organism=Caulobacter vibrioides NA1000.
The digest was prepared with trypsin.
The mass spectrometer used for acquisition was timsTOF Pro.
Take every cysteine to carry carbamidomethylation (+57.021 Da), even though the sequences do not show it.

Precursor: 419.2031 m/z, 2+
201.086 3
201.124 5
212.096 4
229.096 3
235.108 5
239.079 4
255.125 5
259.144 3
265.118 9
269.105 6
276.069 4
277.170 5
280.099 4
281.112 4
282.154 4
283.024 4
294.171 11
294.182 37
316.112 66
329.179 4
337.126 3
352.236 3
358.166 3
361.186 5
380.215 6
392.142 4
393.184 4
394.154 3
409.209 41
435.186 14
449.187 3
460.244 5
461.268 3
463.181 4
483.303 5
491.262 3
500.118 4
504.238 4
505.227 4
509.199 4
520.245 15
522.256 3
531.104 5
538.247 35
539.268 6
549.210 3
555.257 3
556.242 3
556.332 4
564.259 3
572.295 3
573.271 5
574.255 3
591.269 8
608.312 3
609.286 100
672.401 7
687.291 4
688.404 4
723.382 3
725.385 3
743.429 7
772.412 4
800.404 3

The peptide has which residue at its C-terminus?
It is lysine (K).

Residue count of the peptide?
The peptide is 7 residues long.

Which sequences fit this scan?
DLAEDFK
Confidence in the match: probable
Other contenders: none close

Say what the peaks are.
609.286 = y(5); 316.112 = internal-AED; 409.209 = y(3); 294.182 = y(2); 538.247 = y(4); 520.245 = y(4)-H2O; 591.269 = y(5)-H2O; 201.124 = a(2); 392.142 = internal-EDF; 463.181 = internal-AEDF; 201.086 = internal-AE

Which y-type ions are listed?
y2, y3, y4 and y5.